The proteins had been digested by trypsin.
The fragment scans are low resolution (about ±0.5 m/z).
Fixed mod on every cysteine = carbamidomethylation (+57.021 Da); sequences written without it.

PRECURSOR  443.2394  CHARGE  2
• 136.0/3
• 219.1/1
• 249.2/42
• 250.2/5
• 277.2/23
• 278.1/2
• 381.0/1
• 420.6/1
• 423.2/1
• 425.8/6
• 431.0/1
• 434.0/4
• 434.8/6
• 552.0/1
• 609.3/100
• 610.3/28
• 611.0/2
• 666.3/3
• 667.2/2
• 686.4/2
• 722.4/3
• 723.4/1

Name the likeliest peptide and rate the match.
1. YIGEYLK (prob. 95%)

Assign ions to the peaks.
y5 (609.3), a2 (249.2), y5 isotope (610.3), b2 (277.2), y6 (722.4), y3 (423.2), y6 isotope (723.4)

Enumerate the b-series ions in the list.
b2.

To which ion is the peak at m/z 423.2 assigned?
m/z 423.2 is labelled y3, which refers to the last 3 residues (YLK), charge 1+.

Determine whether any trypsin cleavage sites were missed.
No site was missed.